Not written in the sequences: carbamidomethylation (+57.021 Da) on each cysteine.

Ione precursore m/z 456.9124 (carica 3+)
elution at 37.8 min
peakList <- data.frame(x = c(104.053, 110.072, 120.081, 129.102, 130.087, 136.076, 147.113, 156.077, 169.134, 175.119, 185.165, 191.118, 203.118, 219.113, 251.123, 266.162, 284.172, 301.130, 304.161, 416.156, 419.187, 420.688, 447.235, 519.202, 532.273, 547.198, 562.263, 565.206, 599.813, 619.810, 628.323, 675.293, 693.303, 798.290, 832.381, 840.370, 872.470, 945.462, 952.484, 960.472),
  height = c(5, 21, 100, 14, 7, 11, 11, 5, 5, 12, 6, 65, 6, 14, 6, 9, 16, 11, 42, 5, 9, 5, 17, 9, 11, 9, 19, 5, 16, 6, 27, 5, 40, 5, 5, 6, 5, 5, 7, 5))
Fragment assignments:
175.119  y1 +R
304.161  y2 +E
419.187  y3 +D
532.273  y4 +L
945.462  y8
599.813  y10^2 +PR
628.323  y11^2 +G
619.810  y11-17^2
Leading candidate: LGPRPSTQLDER
How sure: 99%
Alternatives: none
Formula: C57H97N19O20 | Theoretical neutral mass: 1367.7157 Da | Cleavages seen: 7 of 11 | Species: Segatella baroniae | Observed mass: 1367.715 Da | Order not shown by the fragments: P3-R4, P5-Q8
Likely co-fragmented peptide: AFMDYHK (2+), giving y1 147.113, b2 219.113, y2 284.172, y3 447.235, y4 562.263, y5 693.303, y6 840.370

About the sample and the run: The sample under study is from Segatella baroniae B14. The sample: strain: B14; material: cells; medium: M2-B. Protease: trypsin. The instrument was Q Exactive HF, and the fragmentation method was HCD.